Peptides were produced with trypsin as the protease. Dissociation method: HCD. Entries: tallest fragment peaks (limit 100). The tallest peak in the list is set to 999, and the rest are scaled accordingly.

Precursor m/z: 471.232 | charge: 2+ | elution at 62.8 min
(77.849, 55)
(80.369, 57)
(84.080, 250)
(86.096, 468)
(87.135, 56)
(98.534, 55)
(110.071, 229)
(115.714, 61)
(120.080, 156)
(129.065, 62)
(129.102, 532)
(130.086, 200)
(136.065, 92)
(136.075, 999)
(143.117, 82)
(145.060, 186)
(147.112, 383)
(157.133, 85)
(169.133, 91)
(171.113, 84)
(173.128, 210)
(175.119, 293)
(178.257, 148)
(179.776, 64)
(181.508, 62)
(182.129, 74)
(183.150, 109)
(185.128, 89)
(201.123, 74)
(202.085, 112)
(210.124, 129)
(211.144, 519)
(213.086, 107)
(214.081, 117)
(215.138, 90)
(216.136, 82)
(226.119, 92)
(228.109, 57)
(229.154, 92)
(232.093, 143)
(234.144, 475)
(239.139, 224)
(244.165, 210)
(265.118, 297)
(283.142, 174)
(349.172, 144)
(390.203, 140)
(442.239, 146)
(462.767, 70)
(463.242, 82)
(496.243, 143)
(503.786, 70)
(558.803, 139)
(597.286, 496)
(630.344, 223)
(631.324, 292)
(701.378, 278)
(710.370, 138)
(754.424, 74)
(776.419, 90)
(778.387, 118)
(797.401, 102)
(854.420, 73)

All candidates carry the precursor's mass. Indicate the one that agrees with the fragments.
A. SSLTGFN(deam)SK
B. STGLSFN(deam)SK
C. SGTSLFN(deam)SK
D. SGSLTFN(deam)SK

D, peptide SGSLTFN(deam)SK.

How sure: very strong, 99%
Ion assignments: 84.080 = imm(K-NH3) | 86.096 = imm(L/I) | 120.080 = imm(F) | 129.102 = y1-H2O | 130.086 = y1-NH3 | 145.060 = b2 | 147.112 = y1 | 214.081 = b3-H2O | 216.136 = y2-H2O | 232.093 = b3 | 234.144 = y2 | 349.172 = y3 | 390.203 = y7-H2O^2+ | 496.243 = y4 | 597.286 = y5 | 710.370 = y6 | 797.401 = y7 | 854.420 = y8